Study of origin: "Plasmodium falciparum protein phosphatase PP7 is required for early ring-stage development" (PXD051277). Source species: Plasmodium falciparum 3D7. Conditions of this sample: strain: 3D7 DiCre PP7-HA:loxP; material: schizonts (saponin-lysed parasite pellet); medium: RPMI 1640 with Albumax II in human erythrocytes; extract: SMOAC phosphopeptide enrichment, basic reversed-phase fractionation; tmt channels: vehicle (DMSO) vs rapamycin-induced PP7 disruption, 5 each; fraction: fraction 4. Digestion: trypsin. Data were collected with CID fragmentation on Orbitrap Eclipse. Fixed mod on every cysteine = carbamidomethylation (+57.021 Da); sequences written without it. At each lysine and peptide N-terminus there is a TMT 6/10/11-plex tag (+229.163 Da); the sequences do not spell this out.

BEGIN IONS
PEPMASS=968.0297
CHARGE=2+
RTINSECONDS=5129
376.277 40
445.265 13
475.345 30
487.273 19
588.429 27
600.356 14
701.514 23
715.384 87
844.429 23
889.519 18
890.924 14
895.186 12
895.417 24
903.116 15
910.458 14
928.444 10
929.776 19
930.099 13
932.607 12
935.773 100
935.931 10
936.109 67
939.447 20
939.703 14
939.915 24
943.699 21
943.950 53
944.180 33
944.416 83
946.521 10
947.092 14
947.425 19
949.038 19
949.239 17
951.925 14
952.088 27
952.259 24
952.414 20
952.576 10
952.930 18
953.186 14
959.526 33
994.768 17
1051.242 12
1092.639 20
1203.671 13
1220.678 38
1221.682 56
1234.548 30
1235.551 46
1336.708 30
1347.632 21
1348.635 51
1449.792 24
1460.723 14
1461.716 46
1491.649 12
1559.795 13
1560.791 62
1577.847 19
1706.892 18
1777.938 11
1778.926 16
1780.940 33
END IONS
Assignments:
b4: 715.38
y8 13C: 1221.68
y1: 376.28
y8: 1220.68
precursor-NH3 2+: 959.53
y2: 475.35
b8: 1234.55
y3: 588.43
y4: 701.51
b5: 844.43
b9: 1347.63
b2: 487.27
b3: 600.36
b10: 1460.72
b11: 1559.80
Leading candidate: EQLDECTEIIVK (prob. 99%)
Modifications: only the fixed ones
Formula: C78[13C]8H145N17[15N]2O28S
Calculated mass: 1934.0436 Da
Precursor mass error: +0.6 ppm
Matched intensity: 28%
Backbone bonds with an ion: 8 of 11
From protein: Ornithine aminotransferase (OAT, Q6LFH8)
Organism: Plasmodium falciparum
Measured neutral mass: 1934.045 Da